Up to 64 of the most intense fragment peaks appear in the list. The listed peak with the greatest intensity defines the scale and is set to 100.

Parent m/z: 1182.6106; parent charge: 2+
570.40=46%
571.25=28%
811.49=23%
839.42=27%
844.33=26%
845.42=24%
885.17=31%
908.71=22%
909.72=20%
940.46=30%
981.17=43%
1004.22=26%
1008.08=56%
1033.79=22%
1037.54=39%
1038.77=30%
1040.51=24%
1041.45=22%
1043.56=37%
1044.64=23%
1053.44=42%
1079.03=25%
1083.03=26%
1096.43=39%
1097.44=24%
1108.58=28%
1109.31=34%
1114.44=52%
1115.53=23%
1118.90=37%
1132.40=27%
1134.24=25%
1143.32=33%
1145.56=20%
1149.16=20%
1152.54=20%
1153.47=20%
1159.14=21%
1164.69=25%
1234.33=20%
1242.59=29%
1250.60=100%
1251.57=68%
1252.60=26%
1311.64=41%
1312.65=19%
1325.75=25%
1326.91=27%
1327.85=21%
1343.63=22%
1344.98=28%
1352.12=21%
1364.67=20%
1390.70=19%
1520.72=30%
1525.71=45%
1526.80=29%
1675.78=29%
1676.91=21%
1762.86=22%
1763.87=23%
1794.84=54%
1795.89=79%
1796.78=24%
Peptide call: KFTTMMVTLNC(+57.02)PELQPPTKK 90%
PTMs: carbamidomethylation on C11 | Molecular formula: C104H174N26O30S3 | Precursor mass error: +0.6 ppm | Intensity explained: 22% | Bonds covered: 6 of 19 | Protein: Gremlin-1 (Grem1, O70326) | Taxon: Mus musculus | Order taken from the database: F2-V7, T8-L9, N10-C11, P12-E13, L14-Q15, P16-K20
Assignments:
ion	m/z
y5	570.40
y7	811.49
y9	1037.54
y11	1311.64
y13	1525.71
y19^2+	1118.90
b7	839.42
b9	1053.44
b15	1794.84
b8 or y8	940.46
y11 isotope	1312.65
y13 isotope	1526.80

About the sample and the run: Species: Mus musculus. Conditions of this sample: material: pulmonary artery smooth muscle cells; treatment: hypoxia. The digest was prepared with trypsin. Mass spectrometer: Orbitrap Fusion ETD. Fragment tolerance: 0.5 m/z.